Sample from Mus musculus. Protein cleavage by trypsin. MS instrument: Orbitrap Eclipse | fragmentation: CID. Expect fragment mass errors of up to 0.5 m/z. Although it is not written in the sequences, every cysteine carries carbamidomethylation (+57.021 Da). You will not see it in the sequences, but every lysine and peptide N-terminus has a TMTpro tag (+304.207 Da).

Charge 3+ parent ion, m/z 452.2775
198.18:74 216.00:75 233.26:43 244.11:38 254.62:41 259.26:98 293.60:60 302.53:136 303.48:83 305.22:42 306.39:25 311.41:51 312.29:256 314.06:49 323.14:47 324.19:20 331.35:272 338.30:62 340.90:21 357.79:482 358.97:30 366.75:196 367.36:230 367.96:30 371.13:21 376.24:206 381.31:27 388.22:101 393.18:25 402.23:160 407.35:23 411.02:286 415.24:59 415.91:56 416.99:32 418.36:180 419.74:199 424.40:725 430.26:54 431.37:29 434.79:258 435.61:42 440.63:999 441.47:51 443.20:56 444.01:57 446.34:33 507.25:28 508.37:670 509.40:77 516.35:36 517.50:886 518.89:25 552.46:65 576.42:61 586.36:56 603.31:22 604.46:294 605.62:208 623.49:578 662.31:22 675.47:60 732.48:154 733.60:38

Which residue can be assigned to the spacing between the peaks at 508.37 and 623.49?
Gap 115.12: aspartate (D), residue mass 115.03.

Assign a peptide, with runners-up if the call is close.
LVSQDGK (98%)

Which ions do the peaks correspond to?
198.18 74 ?
216.00 75 ?
233.26 43 ?
244.11 38 ?
254.62 41 ?
259.26 98 b2++
293.60 60 ?
302.53 136 ?
303.48 83 ?
305.22 42 ?
306.39 25 ?
311.41 51 ?
312.29 256 y3++
314.06 49 ?
323.14 47 ?
324.19 20 ?
331.35 272 ?
338.30 62 ?
340.90 21 ?
357.79 482 b4-H2O++
358.97 30 ?
366.75 196 b4++
367.36 230 ?
367.96 30 ?
371.13 21 ?
376.24 206 y4++
381.31 27 ?
388.22 101 ?
393.18 25 ?
402.23 160 ?
407.35 23 ?
411.02 286 y5-H2O++
415.24 59 ?
415.91 56 ?
416.99 32 ?
418.36 180 b1
419.74 199 y5++
424.40 725 b5++
430.26 54 ?
431.37 29 ?
434.79 258 ?
435.61 42 ?
440.63 999 ?
441.47 51 ?
443.20 56 ?
444.01 57 ?
446.34 33 ?
507.25 28 ?
508.37 670 y2
509.40 77 y2 isotope
516.35 36 ?
517.50 886 b2
518.89 25 ?
552.46 65 ?
576.42 61 a3
586.36 56 ?
603.31 22 ?
604.46 294 b3
605.62 208 ?
623.49 578 y3
662.31 22 ?
675.47 60 ?
732.48 154 b4
733.60 38 b4 isotope

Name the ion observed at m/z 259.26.
Assignment for m/z 259.26: b2++, i.e. the first 2 residues (LV), charge 2+.

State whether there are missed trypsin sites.
No missed sites.

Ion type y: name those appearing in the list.
y2, y3, y4 and y5.

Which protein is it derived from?
Nucleolin (Ncl, P09405), residues 423 to 429.